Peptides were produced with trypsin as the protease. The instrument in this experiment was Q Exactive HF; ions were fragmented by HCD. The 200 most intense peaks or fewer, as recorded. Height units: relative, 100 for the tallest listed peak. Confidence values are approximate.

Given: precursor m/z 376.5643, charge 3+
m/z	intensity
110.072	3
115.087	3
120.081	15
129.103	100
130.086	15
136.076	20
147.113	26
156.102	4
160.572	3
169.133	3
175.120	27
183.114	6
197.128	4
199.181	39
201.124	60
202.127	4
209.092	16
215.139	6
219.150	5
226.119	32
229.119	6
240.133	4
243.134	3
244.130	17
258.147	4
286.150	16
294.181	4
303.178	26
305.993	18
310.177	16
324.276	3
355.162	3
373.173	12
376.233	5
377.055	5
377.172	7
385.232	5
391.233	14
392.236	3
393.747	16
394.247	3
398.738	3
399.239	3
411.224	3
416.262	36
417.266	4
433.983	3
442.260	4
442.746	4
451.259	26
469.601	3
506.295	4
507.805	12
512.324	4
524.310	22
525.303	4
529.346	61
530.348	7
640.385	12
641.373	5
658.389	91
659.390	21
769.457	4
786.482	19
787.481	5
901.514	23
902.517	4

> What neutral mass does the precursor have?
Subtract 1.00728 from the m/z and multiply the result by 3: 1126.671 Da.

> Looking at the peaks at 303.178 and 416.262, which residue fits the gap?
gap=113.084; residue=leucine or isoleucine (L/I); residue mass=113.084

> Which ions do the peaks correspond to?
658.389 y5 | 529.346 y4 | 201.124 ID-CO internal | 199.181 a2 | 416.262 y3 | 175.120 y1 | 303.178 y2 | 451.259 y7++ | 901.514 y7 | 659.390 y5 M+1 | 786.482 y6 | 244.130 DK internal | 393.747 y6++ | 286.150 y2-NH3 | 373.173 DKE internal | 640.385 y5-H2O | 507.805 y8++ | 530.348 y4 M+1 | 229.119 ID internal | 215.139 EL-CO internal | 385.232 y6-NH3++ | 787.481 y6 M+1 | 902.517 y7 M+1 | 202.127 ID-CO internal M+1 | 258.147 KE internal | 769.457 y6-NH3 | 512.324 y4-NH3 | 417.266 y3 M+1 | 442.746 y7-NH3++ | 240.133 KE-H2O internal | 399.239 y3-NH3 | 243.134 EL internal | 394.247 y6++ M+1 | 355.162 DKE-H2O internal

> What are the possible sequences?
LIDKELLQR
Estimated confidence: secure